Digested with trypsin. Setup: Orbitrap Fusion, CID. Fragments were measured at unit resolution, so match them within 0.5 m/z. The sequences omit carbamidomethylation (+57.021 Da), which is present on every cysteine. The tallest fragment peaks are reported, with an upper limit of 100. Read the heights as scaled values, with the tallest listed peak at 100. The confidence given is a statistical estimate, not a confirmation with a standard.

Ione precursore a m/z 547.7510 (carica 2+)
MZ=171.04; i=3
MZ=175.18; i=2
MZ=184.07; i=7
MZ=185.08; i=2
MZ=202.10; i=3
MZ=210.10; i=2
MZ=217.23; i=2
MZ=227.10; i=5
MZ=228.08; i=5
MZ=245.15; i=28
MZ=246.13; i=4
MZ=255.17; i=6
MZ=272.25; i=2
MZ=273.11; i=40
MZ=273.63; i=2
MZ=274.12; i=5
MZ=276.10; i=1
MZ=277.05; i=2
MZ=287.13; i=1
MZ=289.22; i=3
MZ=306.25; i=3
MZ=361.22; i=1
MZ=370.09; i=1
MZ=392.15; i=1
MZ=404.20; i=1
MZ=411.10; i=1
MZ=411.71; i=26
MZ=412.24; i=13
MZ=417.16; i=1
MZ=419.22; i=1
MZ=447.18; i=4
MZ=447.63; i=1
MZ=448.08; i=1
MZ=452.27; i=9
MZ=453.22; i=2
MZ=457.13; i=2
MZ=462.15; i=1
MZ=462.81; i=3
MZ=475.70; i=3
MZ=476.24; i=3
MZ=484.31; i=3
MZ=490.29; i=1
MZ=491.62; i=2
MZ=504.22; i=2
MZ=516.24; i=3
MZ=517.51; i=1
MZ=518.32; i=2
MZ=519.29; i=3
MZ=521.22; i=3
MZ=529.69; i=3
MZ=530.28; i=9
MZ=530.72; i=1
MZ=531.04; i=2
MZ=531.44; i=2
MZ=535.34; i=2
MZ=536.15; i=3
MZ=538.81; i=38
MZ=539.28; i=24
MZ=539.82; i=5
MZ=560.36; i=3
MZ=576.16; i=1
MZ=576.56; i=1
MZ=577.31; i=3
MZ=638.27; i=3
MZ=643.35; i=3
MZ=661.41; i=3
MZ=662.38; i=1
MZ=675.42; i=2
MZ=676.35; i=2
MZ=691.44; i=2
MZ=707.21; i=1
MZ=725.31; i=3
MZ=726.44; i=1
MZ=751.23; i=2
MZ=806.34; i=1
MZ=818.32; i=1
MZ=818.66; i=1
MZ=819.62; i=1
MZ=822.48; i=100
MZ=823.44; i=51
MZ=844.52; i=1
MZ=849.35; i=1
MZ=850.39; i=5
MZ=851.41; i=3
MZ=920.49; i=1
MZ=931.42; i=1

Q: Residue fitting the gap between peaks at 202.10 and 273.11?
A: The gap equals 71.01 and corresponds to alanine (A), which has a residue mass of 71.04.

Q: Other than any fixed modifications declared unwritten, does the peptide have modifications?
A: No modifications to list.

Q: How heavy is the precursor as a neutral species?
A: M = (m/z − 1.00728) × 2 = 1093.487 Da.

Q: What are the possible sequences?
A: GSGAPSWYNR (99%)

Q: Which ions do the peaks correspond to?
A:
175.18,y1
184.07,b3-H2O
202.10,b3
245.15,a4
255.17,b4-H2O
273.11,b4
289.22,y2
411.71,y6++
452.27,y3
453.22,y3 isotope
519.29,y9++
538.81,parent-H2O++
638.27,y4
643.35,b7
725.31,y5
726.44,y5 isotope
822.48,y6
823.44,y6 isotope